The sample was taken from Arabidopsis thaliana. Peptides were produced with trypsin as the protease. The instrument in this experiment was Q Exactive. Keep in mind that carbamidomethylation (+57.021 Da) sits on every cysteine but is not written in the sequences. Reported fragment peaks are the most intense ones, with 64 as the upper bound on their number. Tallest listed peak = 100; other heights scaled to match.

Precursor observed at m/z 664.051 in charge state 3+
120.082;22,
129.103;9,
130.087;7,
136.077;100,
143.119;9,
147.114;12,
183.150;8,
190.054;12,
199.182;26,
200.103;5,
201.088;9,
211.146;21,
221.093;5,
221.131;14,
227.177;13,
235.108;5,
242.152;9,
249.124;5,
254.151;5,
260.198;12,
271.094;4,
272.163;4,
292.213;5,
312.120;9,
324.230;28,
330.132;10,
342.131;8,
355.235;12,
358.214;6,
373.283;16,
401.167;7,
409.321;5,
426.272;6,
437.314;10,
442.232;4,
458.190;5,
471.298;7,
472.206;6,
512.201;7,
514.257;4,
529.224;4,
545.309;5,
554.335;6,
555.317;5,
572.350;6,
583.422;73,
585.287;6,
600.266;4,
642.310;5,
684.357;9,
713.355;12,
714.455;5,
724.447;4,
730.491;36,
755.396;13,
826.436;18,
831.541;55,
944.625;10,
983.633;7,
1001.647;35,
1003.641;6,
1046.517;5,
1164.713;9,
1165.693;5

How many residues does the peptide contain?
18 residues long.

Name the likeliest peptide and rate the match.
ILQAEEAAYGLTFPLLLK (confident, 99%)

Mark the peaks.
imm. Y at 136.077 | y5 at 583.422 | y7 at 831.541 | y6 at 730.491 | y9 at 1001.647 | int. PLL at 324.230 | a2 at 199.182 | imm. F at 120.082 | int. PL at 211.146 | b8 at 826.436 | y3 at 373.283 | int. TF-CO at 221.131 | b2 at 227.177 | b7 at 755.396 | y1 at 147.114 | y2 at 260.198 | b3 at 355.235 | int. AEE at 330.132 | y8 at 944.625 | int. PLLL at 437.314 | b6 at 684.357 | int. AE at 201.088 | y1-H2O at 129.103 | y10 at 1164.713 | int. AEE-H2O at 312.120 | int. LQ at 242.152 | int. PL-CO at 183.150 | int. AEEA at 401.167 | y9-H2O at 983.633 | y1-NH3 at 130.087 | int. FPLL at 471.298 | int. FPL at 358.214 | b4 at 426.272 | int. TF at 249.124 | b10 at 1046.517 | int. QAEE at 458.190 | int. GLT-H2O at 254.151 | int. YG at 221.093 | int. AY at 235.108 | b5 at 555.317 | int. QA at 200.103 | y5 2+ at 292.213 | int. GLT at 272.163 | int. LQAE at 442.232

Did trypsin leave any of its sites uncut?
None present.